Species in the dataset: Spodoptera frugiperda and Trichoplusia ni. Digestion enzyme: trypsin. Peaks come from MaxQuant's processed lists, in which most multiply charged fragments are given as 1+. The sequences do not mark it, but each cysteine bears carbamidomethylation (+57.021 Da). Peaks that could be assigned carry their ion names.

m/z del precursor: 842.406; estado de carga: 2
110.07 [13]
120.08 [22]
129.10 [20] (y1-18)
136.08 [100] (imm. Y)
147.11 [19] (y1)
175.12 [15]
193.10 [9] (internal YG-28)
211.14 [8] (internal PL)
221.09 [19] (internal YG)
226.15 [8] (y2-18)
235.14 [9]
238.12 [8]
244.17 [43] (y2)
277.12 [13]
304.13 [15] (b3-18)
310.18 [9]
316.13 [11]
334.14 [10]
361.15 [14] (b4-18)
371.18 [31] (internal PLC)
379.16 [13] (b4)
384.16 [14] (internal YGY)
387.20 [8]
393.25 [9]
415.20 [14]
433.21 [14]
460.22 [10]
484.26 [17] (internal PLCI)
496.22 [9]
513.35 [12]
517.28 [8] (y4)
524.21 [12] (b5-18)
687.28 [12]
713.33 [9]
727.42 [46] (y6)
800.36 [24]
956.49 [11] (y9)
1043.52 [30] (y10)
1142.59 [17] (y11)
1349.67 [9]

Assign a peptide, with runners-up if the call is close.
GTYGYVSGGDPLCIPK
Assignment confidence: secure

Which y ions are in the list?
y1, y2, y4, y6, y9, y10 and y11.

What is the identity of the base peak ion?
m/z 136.08 is identified as imm. Y, representing the immonium ion of tyrosine.

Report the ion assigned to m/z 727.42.
The identity of the m/z 727.42 peak is y6: the last 6 residues (PLCIPK), charge 1+.

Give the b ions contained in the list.
b4.